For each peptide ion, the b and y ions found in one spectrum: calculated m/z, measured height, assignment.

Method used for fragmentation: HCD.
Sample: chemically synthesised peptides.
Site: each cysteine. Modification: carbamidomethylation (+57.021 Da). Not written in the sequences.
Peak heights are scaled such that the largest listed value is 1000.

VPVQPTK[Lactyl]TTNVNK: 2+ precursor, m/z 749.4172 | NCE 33
147.113, 94 (y1)
197.128, 451 (b2)
261.156, 220 (y2)
296.197, 105 (b3)
360.224, 35 (y3)
424.255, 217 (b4)
474.267, 68 (y4)
537.793, 106 (y9(2+))
569.809, 26 (b10(2+))
575.315, 61 (y5)
601.822, 35 (y10(2+))
676.362, 110 (y6)
676.364, 110 (b12(2+))
699.883, 157 (y12(2+))
822.472, 23 (b7)
876.479, 47 (y7)
977.526, 81 (y8)
1074.579, 1000 (y9)
1138.610, 40 (b10)
1202.638, 102 (y10)
1301.706, 129 (y11)

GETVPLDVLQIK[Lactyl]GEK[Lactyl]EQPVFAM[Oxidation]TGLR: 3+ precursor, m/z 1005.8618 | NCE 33
175.119, 164 (y1)
187.071, 172 (b2)
288.119, 305 (b3)
288.203, 22 (y2)
345.224, 67 (y3)
387.187, 238 (b4)
446.272, 81 (y4)
504.271, 110 (y9(2+))
593.308, 80 (y5)
664.345, 156 (y6)
811.413, 374 (y7)
811.420, 374 (b8)
910.482, 72 (y8)
925.969, 27 (y15(2+))
1007.534, 1000 (y9)
1052.562, 60 (b10)
1053.552, 31 (b18(2+))
1135.593, 218 (y10)
1165.646, 91 (b11)
1264.635, 191 (y11)
1365.762, 29 (b12)
1551.826, 25 (b14)
1593.794, 25 (y13)
1650.816, 141 (y14)
1850.932, 49 (y15)

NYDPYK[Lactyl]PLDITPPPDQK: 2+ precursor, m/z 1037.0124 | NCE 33
147.113, 63 (y1)
275.171, 42 (y2)
278.114, 100 (b2)
393.140, 88 (b3)
487.251, 97 (y4)
490.193, 32 (b4)
584.304, 241 (y5)
681.357, 1000 (y6)
782.404, 96 (y7)
853.373, 110 (b6)
895.488, 34 (y8)
1010.515, 33 (y9)
1220.652, 403 (y11)
1680.884, 35 (y14)

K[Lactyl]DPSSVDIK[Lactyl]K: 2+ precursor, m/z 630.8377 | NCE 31
147.113, 240 (y1)
316.150, 768 (b2)
347.229, 250 (y2)
413.203, 42 (b3)
460.313, 111 (y3)
473.266, 533 (y8(2+))
500.235, 30 (b4)
530.780, 26 (y9(2+))
575.340, 449 (y4)
674.408, 114 (y5)
686.336, 8 (b6)
761.440, 203 (y6)
801.362, 24 (b7)
848.472, 182 (y7)
914.447, 41 (b8)
945.525, 1000 (y8)
1060.552, 97 (y9)
1114.563, 4 (b9)

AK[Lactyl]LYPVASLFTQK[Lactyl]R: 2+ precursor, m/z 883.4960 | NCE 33
175.119, 101 (y1)
272.160, 566 (b2)
385.245, 431 (b3)
548.308, 21 (b4)
604.341, 43 (y4)
609.846, 29 (y10(2+))
751.410, 88 (y5)
864.494, 36 (y6)
951.526, 119 (y7)
1022.563, 150 (y8)
1121.631, 71 (y9)
1218.684, 1000 (y10)
1381.747, 219 (y11)
1494.832, 130 (y12)

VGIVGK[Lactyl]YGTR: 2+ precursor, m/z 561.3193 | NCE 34
157.097, 69 (b2)
175.119, 85 (y1)
270.181, 243 (b3)
276.167, 10 (y2)
333.188, 75 (y3)
348.687, 12 (y5(2+))
369.250, 15 (b4)
377.198, 9 (y6(2+))
426.271, 5 (b5)
426.732, 36 (y7(2+))
496.251, 162 (y4)
696.367, 98 (y5)
753.389, 1000 (y6)
852.457, 746 (y7)
965.541, 70 (y8)
1022.563, 250 (y9)

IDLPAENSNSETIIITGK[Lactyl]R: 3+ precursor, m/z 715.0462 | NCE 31
175.119, 656 (y1)
229.118, 171 (b2)
342.202, 147 (b3)
375.235, 39 (y2)
432.257, 553 (y3)
487.306, 37 (y8(2+))
510.292, 10 (b5)
533.304, 820 (y4)
639.335, 151 (b6)
646.388, 823 (y5)
752.902, 42 (y13(2+))
753.378, 256 (b7)
759.472, 1000 (y6)
840.410, 53 (b8)
852.942, 29 (y15(2+))
872.556, 40 (y7)
973.604, 178 (y8)
1041.485, 14 (b10)
1102.647, 50 (y9)
1170.527, 79 (b11)
1189.679, 54 (y10)
1271.575, 55 (b12)
1504.797, 16 (y13)

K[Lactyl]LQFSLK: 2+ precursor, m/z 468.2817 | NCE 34
147.113, 769 (y1)
260.197, 372 (y2)
314.207, 413 (b2)
347.229, 690 (y3)
442.266, 403 (b3)
494.297, 736 (y4)
589.334, 85 (b4)
622.356, 1000 (y5)
676.366, 37 (b5)
735.440, 958 (y6)

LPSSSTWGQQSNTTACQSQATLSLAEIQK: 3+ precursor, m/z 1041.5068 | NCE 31
138.089, 11 (y2(2+))
147.113, 891 (y1)
211.144, 78 (b2)
275.171, 421 (y2)
298.176, 222 (b3)
385.208, 231 (b4)
388.255, 424 (y3)
472.240, 81 (b5)
517.298, 326 (y4)
537.314, 51 (y10(2+))
573.288, 143 (b6)
588.335, 629 (y5)
601.343, 31 (y11(2+))
701.419, 260 (y6)
708.888, 78 (y13(2+))
759.367, 315 (b7)
788.451, 1000 (y7)
788.904, 37 (y14(2+))
816.389, 64 (b8)
901.535, 349 (y8)
925.470, 13 (y17(2+))
944.447, 283 (b9)
1002.583, 594 (y9)
1026.007, 19 (y19(2+))
1072.506, 312 (b10)
1073.620, 625 (y10)
1201.679, 128 (y11)
1273.581, 134 (b12)
1288.711, 339 (y12)
1374.628, 112 (b13)
1416.769, 195 (y13)
1475.676, 161 (b14)
1546.713, 43 (b15)
1576.800, 127 (y14)
1647.837, 36 (y15)
1706.744, 163 (b16)
1834.802, 49 (b17)
1849.932, 19 (y17)

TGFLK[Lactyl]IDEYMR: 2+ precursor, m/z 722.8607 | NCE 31
159.076, 563 (b2)
175.119, 381 (y1)
306.145, 683 (b3)
357.150, 69 (y5(2+))
419.229, 208 (b4)
424.232, 80 (b7(2+))
598.265, 322 (y4)
619.345, 65 (b5)
713.292, 637 (y5)
732.429, 87 (b6)
826.376, 1000 (y6)
1026.492, 593 (y7)
1139.562, 105 (b9)
1139.577, 105 (y8)

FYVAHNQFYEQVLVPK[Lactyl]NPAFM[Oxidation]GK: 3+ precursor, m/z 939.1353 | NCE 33
147.113, 455 (y1)
204.134, 112 (y2)
498.238, 147 (y4)
539.273, 211 (y9(2+))
666.328, 440 (y6)
714.323, 208 (b11(2+))
780.371, 318 (y7)
860.405, 182 (b7)
1007.473, 441 (b8)
1077.540, 1000 (y9)
1170.537, 180 (b9)
1299.579, 156 (b10)
1427.638, 210 (b11)

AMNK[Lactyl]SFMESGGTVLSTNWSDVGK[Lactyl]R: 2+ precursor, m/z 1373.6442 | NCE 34
175.119, 585 (y1)
317.128, 134 (b3)
432.257, 696 (y3)
517.244, 326 (b4)
531.325, 1000 (y4)
646.352, 411 (y5)
733.384, 247 (y6)
751.344, 260 (b6)
919.463, 347 (y7)
1033.506, 231 (y8)
1134.554, 259 (y9)
1221.586, 781 (y10)
1334.670, 375 (y11)
1648.829, 397 (y15)
1735.861, 259 (y16)

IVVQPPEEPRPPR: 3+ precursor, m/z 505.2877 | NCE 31
175.119, 436 (y1)
213.160, 529 (b2)
272.172, 47 (y2)
311.693, 138 (y5(2+))
312.228, 91 (b3)
369.224, 107 (y3)
376.214, 16 (y6(2+))
440.287, 77 (b4)
489.262, 118 (y8(2+))
525.326, 11 (y4)
537.788, 1000 (y9(2+))
601.817, 128 (y10(2+))
651.352, 454 (y11(2+))
670.372, 36 (b12(2+))
700.886, 102 (y12(2+))
751.421, 5 (y6)
977.516, 58 (y8)
1074.569, 70 (y9)

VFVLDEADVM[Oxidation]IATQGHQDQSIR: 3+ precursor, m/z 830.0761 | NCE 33
175.119, 507 (y1)
247.144, 1000 (b2)
288.203, 75 (y2)
346.213, 249 (b3)
375.235, 50 (y3)
503.294, 179 (y4)
618.321, 102 (y5)
620.805, 72 (y11(2+))
677.347, 79 (y12(2+))
703.366, 177 (b6)
746.379, 116 (y6)
750.865, 137 (y13(2+))
800.399, 106 (y14(2+))
857.912, 87 (y15(2+))
883.438, 115 (y7)
940.460, 347 (y8)
957.952, 57 (y17(2+))
1015.466, 109 (y18(2+))
1068.518, 164 (y9)
1072.008, 139 (y19(2+))
1135.534, 47 (b10)
1169.566, 308 (y10)
1240.603, 471 (y11)
1353.687, 209 (y12)
1500.722, 85 (y13)